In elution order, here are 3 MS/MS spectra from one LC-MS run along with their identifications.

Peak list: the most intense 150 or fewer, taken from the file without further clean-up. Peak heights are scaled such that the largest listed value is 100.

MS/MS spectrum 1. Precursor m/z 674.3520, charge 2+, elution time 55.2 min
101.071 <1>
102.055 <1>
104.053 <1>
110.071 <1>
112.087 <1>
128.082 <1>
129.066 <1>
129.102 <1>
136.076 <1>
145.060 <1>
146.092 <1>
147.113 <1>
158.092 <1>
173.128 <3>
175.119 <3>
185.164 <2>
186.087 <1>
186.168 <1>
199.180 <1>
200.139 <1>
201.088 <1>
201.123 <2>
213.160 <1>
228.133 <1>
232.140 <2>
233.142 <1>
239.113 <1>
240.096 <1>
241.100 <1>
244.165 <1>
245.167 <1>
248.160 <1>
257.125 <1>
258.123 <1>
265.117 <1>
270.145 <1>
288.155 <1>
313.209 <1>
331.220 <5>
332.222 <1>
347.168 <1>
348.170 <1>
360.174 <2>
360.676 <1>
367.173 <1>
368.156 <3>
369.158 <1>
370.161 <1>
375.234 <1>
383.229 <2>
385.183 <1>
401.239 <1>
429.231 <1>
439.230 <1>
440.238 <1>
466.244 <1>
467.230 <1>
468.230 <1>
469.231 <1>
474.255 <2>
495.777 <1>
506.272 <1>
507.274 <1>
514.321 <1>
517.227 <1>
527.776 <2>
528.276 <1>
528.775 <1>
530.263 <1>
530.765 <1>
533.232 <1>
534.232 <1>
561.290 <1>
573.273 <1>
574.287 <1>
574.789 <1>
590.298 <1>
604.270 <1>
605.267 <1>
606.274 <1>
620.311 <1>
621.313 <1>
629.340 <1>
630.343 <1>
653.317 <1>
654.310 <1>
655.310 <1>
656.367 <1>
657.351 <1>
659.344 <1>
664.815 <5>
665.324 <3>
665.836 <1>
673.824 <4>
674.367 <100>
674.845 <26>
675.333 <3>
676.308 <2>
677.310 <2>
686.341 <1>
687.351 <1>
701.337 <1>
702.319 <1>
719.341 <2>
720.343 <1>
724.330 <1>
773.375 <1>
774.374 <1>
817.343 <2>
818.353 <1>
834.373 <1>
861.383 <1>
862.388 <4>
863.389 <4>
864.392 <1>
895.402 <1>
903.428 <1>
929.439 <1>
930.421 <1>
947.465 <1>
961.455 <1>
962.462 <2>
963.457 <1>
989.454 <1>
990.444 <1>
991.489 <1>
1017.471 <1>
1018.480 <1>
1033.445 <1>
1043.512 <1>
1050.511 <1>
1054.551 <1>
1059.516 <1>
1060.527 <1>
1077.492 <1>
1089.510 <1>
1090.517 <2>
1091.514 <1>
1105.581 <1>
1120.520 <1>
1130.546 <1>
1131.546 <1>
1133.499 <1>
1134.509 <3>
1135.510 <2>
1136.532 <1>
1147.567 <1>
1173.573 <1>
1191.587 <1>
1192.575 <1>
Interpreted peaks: 175.119 (y1 +R), 331.220 (y2 +R), 590.298 (y5 +SGD), 719.341 (y6 +E), 360.174 (y6^2+), 834.373 (y7 +D), 1147.567 (y10 +SLI), 574.287 (y10^2+), 201.123 (b2 +SI), 288.155 (b3 +S), 401.239 (b4 +L), 514.321 (b5 +I), 1017.471 (b10), 1173.573 (b11 +R), 158.092 (y1-17), 313.209 (y2-18), 573.273 (y5-17), 701.337 (y6-18), 702.319 (y6-17), 817.343 (y7-17), 929.439 (y8-18), 930.421 (y8-17), 1043.512 (y9-17), 1130.546 (y10-17), 270.145 (b3-18), 383.229 (b4-18), 173.128 (a2), 665.836 (parent-17^2+), 429.231 (int. SLID), 102.055 (imm(E)), 112.087 (imm(R-17)), 332.222 (y2 iso1), 360.676 (y6^2+ iso1), 574.789 (y10^2+ iso1), 720.343 (y6 iso1), 818.353 (y7-17 iso1), 1018.480 (b10 iso1), 1131.546 (y10-17 iso1)
ID: SISLIDESGDRR
Conf.: 90%
Likely interfering peptide: QQQVWAAADDGR [z=2] - 232.140 (y2), 257.125 (b2), 347.168 (y3), 385.183 (b3), 533.232 (y5), 604.270 (y6), 861.383 (y8)

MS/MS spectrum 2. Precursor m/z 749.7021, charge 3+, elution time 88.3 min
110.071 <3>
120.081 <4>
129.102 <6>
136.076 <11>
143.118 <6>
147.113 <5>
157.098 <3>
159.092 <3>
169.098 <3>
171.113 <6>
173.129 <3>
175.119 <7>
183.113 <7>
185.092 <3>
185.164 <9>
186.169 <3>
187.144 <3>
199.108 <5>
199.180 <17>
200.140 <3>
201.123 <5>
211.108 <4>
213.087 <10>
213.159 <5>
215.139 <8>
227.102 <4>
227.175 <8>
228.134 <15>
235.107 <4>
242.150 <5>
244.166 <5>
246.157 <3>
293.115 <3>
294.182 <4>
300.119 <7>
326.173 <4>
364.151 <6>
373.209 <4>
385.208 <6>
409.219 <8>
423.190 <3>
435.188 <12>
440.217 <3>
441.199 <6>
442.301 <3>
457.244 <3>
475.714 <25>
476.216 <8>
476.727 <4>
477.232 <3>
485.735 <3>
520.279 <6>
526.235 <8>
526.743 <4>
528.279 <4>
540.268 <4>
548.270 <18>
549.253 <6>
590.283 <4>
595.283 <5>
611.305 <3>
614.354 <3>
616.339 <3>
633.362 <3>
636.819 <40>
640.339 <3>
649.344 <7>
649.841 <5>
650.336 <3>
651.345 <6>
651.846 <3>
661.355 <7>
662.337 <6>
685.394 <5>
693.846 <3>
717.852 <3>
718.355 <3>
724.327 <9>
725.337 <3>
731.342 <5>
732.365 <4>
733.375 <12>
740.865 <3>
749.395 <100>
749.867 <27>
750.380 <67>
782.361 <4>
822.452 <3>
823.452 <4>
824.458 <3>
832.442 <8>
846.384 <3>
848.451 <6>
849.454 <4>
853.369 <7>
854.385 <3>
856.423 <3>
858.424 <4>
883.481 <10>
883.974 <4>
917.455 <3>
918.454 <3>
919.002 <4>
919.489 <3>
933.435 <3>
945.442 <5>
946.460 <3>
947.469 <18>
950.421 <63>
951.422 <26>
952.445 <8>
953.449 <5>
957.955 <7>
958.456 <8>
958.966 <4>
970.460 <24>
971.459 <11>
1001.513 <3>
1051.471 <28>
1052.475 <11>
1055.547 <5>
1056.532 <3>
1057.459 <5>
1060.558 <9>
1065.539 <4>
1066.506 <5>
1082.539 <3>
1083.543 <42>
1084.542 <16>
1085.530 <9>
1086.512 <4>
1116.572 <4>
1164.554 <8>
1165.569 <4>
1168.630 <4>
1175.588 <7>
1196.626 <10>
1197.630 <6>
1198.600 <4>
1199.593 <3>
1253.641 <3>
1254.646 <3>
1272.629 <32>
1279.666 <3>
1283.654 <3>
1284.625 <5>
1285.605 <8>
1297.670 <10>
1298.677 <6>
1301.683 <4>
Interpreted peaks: 175.119 (y1 +R), 246.157 (y2 +A), 409.219 (y3 +Y), 595.283 (y5 +AD), 724.327 (y6 +E), 853.369 (y7 +E), 950.421 (y8 +P), 475.714 (y8^2+), 1051.471 (y9 +T), 526.235 (y9^2+), 1164.554 (y10 +I), 856.423 (b7), 970.460 (b9 +GG), 485.735 (b9^2+), 1083.543 (b10 +L), 1196.626 (b11 +I), 1297.670 (b12 +T), 649.344 (b12^2+), 952.445 (b9-18), 476.727 (b9-18^2+), 1065.539 (b10-18), 1279.666 (b12-18), 640.339 (b12-18^2+), 215.139 (a2), 1055.547 (a10), 1168.630 (a11), 136.076 (imm(Y)), 476.216 (y8^2+ iso1), 477.232 (b9-18^2+ iso1), 649.841 (b12^2+ iso1), 951.422 (y8 iso1), 953.449 (b9-18 iso1), 971.459 (b9 iso1), 1052.475 (y9 iso1), 1084.542 (b10 iso1), 1197.630 (b11 iso1), 1298.677 (b12 iso1)
ID: ELDRDLNGGLITPEEADYAR
Conf.: 99%
Likely interfering peptide: LNPDIDVAISDAEK [z=2] - 147.113 (y1), 228.134 (b2), 440.217 (b4), 549.253 (y5), 662.337 (y6), 733.375 (y7), 832.442 (y8), 947.469 (y9), 1060.558 (y10), 1272.629 (y12)

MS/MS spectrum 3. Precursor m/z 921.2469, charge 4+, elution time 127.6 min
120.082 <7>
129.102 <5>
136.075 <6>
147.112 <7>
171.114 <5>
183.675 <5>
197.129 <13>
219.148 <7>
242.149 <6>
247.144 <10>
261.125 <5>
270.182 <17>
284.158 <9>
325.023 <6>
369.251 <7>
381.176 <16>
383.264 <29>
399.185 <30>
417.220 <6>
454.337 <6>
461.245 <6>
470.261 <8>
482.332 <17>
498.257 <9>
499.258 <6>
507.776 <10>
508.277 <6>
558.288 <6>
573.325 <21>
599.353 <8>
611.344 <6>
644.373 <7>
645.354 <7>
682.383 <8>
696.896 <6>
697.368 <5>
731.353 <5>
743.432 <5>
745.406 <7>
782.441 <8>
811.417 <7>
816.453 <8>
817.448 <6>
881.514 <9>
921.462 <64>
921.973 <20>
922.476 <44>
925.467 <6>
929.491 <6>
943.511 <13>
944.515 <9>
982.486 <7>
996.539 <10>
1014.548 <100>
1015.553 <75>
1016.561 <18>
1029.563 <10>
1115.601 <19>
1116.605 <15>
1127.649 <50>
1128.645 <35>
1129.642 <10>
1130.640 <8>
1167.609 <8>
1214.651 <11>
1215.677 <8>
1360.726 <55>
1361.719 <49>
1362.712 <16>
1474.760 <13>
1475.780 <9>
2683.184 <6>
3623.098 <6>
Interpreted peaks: 147.112 (y1 +K), 573.325 (y5), 644.373 (y6 +A), 745.406 (y7 +T), 816.453 (y8 +A), 507.776 (y10^2+ +PT), 1115.601 (y11 +T), 1214.651 (y12 +V), 1474.760 (y14 +LM[+15.9949]), 1029.563 (y20^2+), 247.144 (b2 +FV), 599.353 (b6), 943.511 (b10), 1014.548 (b11 +A), 1127.649 (b12 +I), 129.102 (y1-18), 682.383 (b7-18), 996.539 (b11-18), 219.148 (a2), 171.114 (int. VA), 197.129 (int. PV), 261.125 (int. LM[+15.9949]), 270.182 (int. GVL), 284.158 (int. PVS), 399.185 (int. PVSD), 461.245 (int. LM[+15.9949]VT), 498.257 (int. PVSDV), 120.082 (imm(F)), 499.258 (int. PVSDV iso1), 508.277 (y10^2+ iso1), 944.515 (b10 iso1), 1015.553 (b11 iso1), 1016.561 (b11 iso2), 1116.605 (y11 iso1), 1128.645 (b12 iso1), 1129.642 (b12 iso2), 1130.640 (b12 iso3)
ID: FVVGPVTSGVAIPVSDVLAENGVLM[+15.9949]VTPTATAPDLTK
Conf.: 90%

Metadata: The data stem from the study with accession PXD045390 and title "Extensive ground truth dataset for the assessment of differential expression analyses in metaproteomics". Peptides were generated by digestion with trypsin. Precursors were fragmented using HCD; instrument: Orbitrap Exploris 480.